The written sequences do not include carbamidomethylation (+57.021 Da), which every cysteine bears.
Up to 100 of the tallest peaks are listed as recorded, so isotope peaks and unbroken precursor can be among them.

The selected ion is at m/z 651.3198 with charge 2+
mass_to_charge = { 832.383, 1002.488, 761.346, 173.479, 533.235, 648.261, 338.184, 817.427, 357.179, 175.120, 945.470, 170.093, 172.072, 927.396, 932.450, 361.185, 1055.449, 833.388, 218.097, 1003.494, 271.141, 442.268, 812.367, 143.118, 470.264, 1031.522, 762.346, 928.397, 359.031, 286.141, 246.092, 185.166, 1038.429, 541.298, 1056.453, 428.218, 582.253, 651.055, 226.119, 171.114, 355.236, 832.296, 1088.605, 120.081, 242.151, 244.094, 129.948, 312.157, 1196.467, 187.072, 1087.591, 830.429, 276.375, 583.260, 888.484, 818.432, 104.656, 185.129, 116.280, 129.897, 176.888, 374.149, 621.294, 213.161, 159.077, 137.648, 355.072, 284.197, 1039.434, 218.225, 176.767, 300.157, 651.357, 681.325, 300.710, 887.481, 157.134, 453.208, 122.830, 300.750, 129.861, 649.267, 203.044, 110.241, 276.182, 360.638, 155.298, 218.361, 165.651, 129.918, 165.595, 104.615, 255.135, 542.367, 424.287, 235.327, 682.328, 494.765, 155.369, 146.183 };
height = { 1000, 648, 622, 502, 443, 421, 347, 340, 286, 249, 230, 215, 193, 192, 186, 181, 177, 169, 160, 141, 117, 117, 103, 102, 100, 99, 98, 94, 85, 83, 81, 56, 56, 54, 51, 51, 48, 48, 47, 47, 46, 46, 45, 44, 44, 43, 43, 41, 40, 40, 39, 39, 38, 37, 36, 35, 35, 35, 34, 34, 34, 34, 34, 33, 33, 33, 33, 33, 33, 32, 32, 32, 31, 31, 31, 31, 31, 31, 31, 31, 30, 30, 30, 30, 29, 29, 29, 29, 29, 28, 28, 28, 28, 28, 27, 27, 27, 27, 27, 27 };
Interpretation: ADIGLALDGDADR
Assignment confidence: 0.99
Could also be: none in contention
Mods: none; Formula: C53H88N16O22; Intensity explained: 52%; Backbone bonds with an ion: 9 of 12; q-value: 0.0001; Protein match: Phosphoglucosamine mutase (glmM, Q72CK1); Measured neutral mass: 1300.625 Da; Residues the ladder does not order: A1-D2, G9-D10, A11-D12
Interpreted peaks:
int IG-CO 143.118
int LA-CO 157.134
a(2) 159.077
int IG 171.114
y(1) 175.120
int LA 185.129
b(2) 187.072
int GLA 242.151
int GDA 244.094
int IGL 284.197
int DIG 286.141
b(3) 300.157
int IGLA 355.236
b(4) 357.179
y(3) 361.185
a(5) 442.268
b(5) 470.264
y(5) 533.235
b(6) 541.298
y(6) 648.261
y(6) isotope 649.267
y(7) 761.346
y(7) isotope 762.346
y(8) 832.383
y(8) isotope 833.388
y(9) 945.470
y(10) 1002.488
y(10) isotope 1003.494
Likely also present: GNVVDPTEMIAR, charge 2, m/z 651.33; its peaks: b(2) 172.072, b(3) 271.141, y(7) 817.427, y(8) 932.450, y(9) 1031.522

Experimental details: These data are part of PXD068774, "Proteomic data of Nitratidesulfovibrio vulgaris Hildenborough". The sample originates from Nitratidesulfovibrio vulgaris str. Hildenborough. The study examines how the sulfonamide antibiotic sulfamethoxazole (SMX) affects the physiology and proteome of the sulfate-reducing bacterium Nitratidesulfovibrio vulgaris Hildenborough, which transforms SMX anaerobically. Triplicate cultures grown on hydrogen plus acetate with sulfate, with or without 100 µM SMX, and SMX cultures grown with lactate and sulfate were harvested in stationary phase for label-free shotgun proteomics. Sample conditions: strain: Hildenborough DSM 644; material: whole cell pellet; treatment: no sulfamethoxazole; dose: 0 µM; medium: hydrogen, acetate, sulfate; time: day 31, late stationary phase; extract: tryptic digest of crude extract. The proteins had been digested by trypsin. The fragmentation method was HCD, and the measurements were made on Orbitrap Fusion.